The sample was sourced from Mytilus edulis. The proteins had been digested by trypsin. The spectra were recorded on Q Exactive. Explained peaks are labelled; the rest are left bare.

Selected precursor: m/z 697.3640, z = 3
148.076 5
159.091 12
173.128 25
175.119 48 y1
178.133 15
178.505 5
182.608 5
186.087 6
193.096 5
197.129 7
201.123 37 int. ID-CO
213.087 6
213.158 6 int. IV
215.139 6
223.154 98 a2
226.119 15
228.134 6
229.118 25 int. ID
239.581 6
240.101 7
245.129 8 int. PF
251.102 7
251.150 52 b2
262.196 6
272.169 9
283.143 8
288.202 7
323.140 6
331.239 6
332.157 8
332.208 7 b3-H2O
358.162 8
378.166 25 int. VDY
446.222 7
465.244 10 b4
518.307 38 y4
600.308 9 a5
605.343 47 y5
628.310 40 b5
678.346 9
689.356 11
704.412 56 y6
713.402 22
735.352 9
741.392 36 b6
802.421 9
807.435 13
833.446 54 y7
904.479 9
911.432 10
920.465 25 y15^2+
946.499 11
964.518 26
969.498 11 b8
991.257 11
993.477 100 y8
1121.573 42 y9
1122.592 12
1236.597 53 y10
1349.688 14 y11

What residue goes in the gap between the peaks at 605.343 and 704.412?
gap=99.069; residue=valine (V); residue mass=99.068

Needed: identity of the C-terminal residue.
That is arginine (R).

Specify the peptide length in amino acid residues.
Number of residues: 17.

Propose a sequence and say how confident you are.
HIVDYLIDKC(cam)EVSPFVR
Confidence: near certain, 99%

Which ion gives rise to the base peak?
That's y8 at m/z 993.477, in other words the last 8 residues (CEVSPFVR), charge 1+.

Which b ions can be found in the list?
b2, b4, b5, b6 and b8.

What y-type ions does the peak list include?
y1, y4, y5, y6, y7, y8, y9, y10, y11 and y15.

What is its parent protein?
ANKRD50 (MEDL_17266, A0A8S3R145), residues 447 to 463 (other genes whose proteins hold it: 1).